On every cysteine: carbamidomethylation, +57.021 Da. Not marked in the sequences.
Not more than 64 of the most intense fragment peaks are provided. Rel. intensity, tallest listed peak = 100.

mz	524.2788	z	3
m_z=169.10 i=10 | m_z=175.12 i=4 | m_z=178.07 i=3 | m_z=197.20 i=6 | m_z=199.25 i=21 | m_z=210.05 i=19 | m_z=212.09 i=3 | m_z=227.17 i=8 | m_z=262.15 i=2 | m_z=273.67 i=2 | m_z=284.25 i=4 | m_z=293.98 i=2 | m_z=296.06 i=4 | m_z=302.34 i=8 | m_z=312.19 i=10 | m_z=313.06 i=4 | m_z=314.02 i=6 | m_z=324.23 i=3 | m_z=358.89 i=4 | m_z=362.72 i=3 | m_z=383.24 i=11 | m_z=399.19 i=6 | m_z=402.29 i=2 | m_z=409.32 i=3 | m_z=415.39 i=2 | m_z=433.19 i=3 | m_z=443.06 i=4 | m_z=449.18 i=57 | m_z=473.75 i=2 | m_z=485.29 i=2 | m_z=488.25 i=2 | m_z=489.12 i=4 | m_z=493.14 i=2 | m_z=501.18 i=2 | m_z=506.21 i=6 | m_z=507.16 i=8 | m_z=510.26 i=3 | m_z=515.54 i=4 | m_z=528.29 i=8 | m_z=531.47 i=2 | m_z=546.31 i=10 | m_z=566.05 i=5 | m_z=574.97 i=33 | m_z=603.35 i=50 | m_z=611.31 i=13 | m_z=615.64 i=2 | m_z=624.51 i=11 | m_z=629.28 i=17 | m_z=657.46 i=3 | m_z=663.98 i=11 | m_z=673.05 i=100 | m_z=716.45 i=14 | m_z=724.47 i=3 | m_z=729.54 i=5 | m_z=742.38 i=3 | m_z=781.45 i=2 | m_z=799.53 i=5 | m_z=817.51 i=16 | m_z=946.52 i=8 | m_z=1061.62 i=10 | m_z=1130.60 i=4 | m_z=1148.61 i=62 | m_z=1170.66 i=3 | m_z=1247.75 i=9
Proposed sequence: ILPVSDETLGYAHR
Confidence: 0.99
Molecular formula: C70H111N19O22 | Monoisotopic mass: 1569.8151 Da | Explained intensity: 74% | Bond coverage: 13 of 13 | Order taken from the database: none
Interpreted peaks:
ion	m/z
y1	175.12
a2	199.25
b2	227.17
y4(2+)	273.67
y5(2+)	302.34
y2	312.19
b3	324.23
y6(2+)	358.89
y3	383.24
y7(2+)	409.32
y12(3+)	449.18
y8(2+)	473.75
b5	510.26
y4-H2O	528.29
y9(2+)	531.47
y4	546.31
y10(2+)	574.97
y5	603.35
y11(2+)	624.51
y12-H2O(2+)	663.98
y12(2+)	673.05
y6	716.45
y13(2+)	729.54
y7	817.51
y8	946.52
y9	1061.62
y10-H2O	1130.60
y10	1148.61
b11-H2O	1170.66
y11	1247.75

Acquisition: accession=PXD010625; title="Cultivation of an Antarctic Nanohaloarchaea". Protein cleavage by trypsin. Tandem mass spectra were obtained on Orbitrap Fusion Lumos. Fragment masses are of low resolution, good to about 0.5 m/z.